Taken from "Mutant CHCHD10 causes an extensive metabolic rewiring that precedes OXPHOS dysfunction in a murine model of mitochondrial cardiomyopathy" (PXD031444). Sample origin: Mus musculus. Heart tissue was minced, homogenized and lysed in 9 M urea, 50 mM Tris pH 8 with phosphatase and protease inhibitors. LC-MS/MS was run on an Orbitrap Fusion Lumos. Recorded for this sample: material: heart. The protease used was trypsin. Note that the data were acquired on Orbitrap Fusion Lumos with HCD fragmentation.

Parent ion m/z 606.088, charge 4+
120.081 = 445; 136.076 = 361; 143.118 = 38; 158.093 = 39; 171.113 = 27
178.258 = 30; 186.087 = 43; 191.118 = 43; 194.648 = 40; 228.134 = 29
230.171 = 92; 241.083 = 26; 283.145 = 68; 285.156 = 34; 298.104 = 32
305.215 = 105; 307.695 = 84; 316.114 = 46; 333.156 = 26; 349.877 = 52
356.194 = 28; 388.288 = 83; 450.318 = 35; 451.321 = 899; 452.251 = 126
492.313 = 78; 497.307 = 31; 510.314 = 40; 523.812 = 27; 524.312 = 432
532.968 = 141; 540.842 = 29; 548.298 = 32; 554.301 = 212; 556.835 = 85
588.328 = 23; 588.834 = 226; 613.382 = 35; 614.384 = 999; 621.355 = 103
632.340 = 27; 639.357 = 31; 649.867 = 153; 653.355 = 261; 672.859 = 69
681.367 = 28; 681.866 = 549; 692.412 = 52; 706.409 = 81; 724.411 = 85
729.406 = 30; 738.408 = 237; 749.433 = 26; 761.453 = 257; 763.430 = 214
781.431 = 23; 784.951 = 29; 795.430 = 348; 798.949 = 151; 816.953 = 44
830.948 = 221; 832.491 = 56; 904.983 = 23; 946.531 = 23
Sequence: [TMTpro]-M[Oxidation]YK[TMTpro]EEGLNAFYK[TMTpro]
Assignment confidence: near certain
Modifications: a TMTpro tag on the N-terminus, oxidation on M1, a TMTpro tag on K3 and a TMTpro tag on K12
Share of listed intensity explained: 73%
Backbone bonds with an ion: 10 of 11
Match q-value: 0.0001
Source protein: Solute carrier family 25 member 3 (Slc25a3, Q8VEM8)
Position in protein: 202-213
Order not fixed by the main ion series: Y2-K3
Assigned peaks:
120.081,immonium F
136.076,immonium Y
143.118,int. GL-CO
158.093,int. NA-CO
171.113,int. GL
186.087,int. NA
228.134,int. LN
285.156,int. GLN
298.104,int. EEG-H2O
305.215,cleaved tag
307.695,y2++
316.114,int. EEG
333.156,int. NAF
356.194,int. GLNA
451.321,y1+
452.251,b1+
524.312,b3++
588.834,b4++
614.384,y2+
653.355,b5++
672.859,b6-H2O++
681.866,b6++
729.406,b7-H2O++
738.408,b7++
761.453,y3+
795.430,b8++
830.948,b9++
832.491,y4+
946.531,y5+